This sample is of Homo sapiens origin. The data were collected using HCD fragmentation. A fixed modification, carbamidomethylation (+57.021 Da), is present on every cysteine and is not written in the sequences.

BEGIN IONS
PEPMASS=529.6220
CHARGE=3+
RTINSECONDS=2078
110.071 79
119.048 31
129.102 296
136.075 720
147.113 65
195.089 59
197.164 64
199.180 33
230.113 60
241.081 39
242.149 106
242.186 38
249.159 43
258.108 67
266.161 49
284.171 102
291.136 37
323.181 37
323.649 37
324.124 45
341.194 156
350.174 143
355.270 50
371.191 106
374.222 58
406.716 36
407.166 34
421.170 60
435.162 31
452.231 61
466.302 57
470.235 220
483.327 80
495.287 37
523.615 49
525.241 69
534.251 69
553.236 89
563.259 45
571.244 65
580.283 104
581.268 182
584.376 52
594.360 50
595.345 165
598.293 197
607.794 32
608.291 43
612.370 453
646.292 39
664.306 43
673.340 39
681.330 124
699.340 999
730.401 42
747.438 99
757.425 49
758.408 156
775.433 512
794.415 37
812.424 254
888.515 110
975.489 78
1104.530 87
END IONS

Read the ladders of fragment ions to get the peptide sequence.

A neutral mass of 1585.844 Da follows from the precursor at m/z 529.6220 with charge 3+.

y ions, from the C-terminus, starting at water plus a proton (19.018):
y1 147.113: +128.095 = K
y2 284.171: +137.058 = H
y3 341.194: +57.023 = G
y4 470.235: +129.041 = E
y5 598.293: +128.058 = Q
y6 699.340: +101.047 = T
y7 812.424: +113.084 = L/I
y8 975.489: +163.065 = Y
y9 1104.530: +129.041 = E
Taking the last y ion from MH+ leaves 482.32 = a gap that this step does not resolve

The b series goes from the N-terminus, and its starting value is a proton (1.007):
b2 242.186: +241.179 = a gap that may be K + L/I (this step gives no order)
b3 355.270: +113.084 = L/I
b4 483.327: +128.057 = Q
b5 612.370: +129.043 = E
b6 775.433: +163.063 = Y
b7 888.515: +113.082 = L/I

Sequence with mass gaps: [241.179]LQEYLTQEGHK. L stands for leucine or isoleucine, which have the same mass.

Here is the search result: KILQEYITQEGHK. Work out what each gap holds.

241.179: KI, 241.179 by calculation
Calculated mass 1585.846 Da; observed 1585.844 Da.

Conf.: 99%
Peak labels:
m/z 110.07: imm H
m/z 129.10: y1-18
m/z 136.08: imm Y
m/z 147.11: y1
m/z 195.09: internal GH
m/z 230.11: internal TQ
m/z 242.15: internal LQ
m/z 242.19: b2
m/z 258.11: internal QE
m/z 266.16: y2-18
m/z 284.17: y2
m/z 291.14: y5-17^2
m/z 323.18: y3-18
m/z 341.19: y3
m/z 350.17: y6^2
m/z 355.27: b3
m/z 371.19: internal LQE
m/z 406.72: y7^2
m/z 421.17: internal QEY
m/z 466.30: b4-17
m/z 470.24: y4
m/z 483.33: b4
m/z 495.29: b8^2
m/z 523.62: parent-18^3
m/z 534.25: internal LQEY
m/z 580.28: y5-18
m/z 581.27: y5-17
m/z 584.38: a5
m/z 594.36: b5-18
m/z 595.35: b5-17
m/z 598.29: y5
m/z 607.79: y10-18^2
m/z 608.29: y10-18^2+i
m/z 612.37: b5
m/z 673.34: y11^2
m/z 681.33: y6-18
m/z 699.34: y6
m/z 747.44: a6
m/z 757.43: b6-18
m/z 758.41: b6-17
m/z 775.43: b6
m/z 794.42: y7-18
m/z 812.42: y7
m/z 888.52: b7
m/z 975.49: y8
m/z 1104.53: y9